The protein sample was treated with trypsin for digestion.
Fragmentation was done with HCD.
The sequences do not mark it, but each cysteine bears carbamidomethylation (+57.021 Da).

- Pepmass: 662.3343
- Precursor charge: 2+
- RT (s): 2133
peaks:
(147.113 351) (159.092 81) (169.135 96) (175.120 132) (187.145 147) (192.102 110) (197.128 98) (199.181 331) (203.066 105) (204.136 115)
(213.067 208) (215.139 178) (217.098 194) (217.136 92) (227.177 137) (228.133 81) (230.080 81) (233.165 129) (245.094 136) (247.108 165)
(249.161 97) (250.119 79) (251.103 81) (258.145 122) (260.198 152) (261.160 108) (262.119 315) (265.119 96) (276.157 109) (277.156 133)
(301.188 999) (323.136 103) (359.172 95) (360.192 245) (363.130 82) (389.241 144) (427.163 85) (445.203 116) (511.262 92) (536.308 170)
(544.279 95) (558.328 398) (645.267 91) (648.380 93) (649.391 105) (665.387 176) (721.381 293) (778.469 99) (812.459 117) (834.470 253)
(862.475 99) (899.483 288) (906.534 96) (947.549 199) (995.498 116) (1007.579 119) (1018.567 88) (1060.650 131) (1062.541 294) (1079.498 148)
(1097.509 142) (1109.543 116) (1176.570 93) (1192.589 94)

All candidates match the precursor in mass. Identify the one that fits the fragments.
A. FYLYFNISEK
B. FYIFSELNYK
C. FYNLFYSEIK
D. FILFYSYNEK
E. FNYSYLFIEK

Final answer: E, FNYSYLFIEK. Matches (b and y ions) = 3 for A, 2 for B, 5 for C, 4 for D and 10 for E.

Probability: 0.99
Explained peaks: 147.113 is y1; 245.094 is b2-NH3; 258.145 is y2-H2O; 262.119 is b2; 276.157 is y2; 389.241 is y3; 536.308 is y4; 649.391 is y5; 812.459 is y6; 899.483 is y7; 1062.541 is y8; 1176.570 is y9